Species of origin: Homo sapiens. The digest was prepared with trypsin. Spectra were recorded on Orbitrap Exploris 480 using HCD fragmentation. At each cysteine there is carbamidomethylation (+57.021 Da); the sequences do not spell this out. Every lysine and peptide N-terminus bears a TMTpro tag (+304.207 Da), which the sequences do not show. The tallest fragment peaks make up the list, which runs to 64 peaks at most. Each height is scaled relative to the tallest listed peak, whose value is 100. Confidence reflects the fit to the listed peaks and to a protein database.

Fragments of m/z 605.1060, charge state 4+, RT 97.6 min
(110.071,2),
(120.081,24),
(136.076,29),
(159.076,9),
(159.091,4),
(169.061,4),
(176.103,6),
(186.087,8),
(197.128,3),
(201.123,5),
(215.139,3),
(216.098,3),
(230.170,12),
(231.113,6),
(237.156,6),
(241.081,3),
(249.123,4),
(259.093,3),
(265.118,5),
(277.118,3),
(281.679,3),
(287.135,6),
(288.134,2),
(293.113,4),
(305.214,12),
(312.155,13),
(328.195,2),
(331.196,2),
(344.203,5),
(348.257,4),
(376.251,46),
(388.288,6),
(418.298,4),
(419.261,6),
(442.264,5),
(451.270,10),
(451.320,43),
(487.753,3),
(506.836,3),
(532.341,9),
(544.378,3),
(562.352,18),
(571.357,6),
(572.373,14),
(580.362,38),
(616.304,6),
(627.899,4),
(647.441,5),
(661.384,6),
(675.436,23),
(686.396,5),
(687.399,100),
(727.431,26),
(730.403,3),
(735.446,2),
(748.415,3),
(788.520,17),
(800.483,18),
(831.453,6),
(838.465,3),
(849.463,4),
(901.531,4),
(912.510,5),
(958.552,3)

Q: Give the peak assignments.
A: {"451.320": "y1 +K", "580.362": "y2 +E", "506.836": "y3++ +K", "571.357": "y4++ +E", "627.899": "y5++ +I", "735.446": "y7++ +SQ", "419.261": "b1 +N", "532.341": "b2 +L", "661.384": "b3 +E", "748.415": "b4 +S", "849.463": "b5 +T", "562.352": "y2-H2O", "281.679": "y2-H2O++", "730.403": "b4-H2O", "831.453": "b5-H2O", "675.436": "internal-IEK", "305.214": "whole tag"}

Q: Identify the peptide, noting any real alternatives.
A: NLESTVSQIEKEK [99%]